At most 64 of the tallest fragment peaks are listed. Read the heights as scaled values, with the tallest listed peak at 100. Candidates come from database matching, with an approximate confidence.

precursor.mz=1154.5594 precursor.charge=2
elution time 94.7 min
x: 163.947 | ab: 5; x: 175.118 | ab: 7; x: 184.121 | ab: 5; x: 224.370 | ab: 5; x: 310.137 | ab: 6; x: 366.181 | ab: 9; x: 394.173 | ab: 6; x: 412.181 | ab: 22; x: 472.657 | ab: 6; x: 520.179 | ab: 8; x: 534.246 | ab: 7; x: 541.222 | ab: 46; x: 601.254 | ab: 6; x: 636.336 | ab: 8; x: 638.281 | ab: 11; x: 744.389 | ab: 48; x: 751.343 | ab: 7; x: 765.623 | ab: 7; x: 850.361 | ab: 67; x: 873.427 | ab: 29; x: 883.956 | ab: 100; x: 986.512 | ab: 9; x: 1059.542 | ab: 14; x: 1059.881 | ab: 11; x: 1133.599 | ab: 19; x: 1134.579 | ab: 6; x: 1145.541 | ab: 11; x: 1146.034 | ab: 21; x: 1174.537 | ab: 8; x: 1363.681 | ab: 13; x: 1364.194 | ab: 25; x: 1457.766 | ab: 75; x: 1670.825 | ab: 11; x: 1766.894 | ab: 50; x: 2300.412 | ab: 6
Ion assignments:
175.118	y1+
394.173	b5-H2O+
412.181	b5+
534.246	y4+
541.222	b6+
638.281	b7+
744.389	y6+
850.361	b9+
873.427	y7+
883.956	y15++
986.512	y8+
1133.599	y9+
1145.541	p-NH3++
1146.034	p-NH3++ isotope
1174.537	b12+
1457.766	y12+
1766.894	y15+
Likeliest peptide: PAAGDEPPDPNLFIEPITEER at M+1, 90%
Explained intensity: 77%
Bonds covered: 10 of 20
Residues the ladder does not order: P1-D5, P8-D9, P10-L12, P16-I17, T18-E20

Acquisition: Source organism: Homo sapiens. The sample: strain: U2OS; treatment: untreated; time: 0 h; extract: His10-SUMO-2 conjugate purification (denaturing). These are HCD spectra.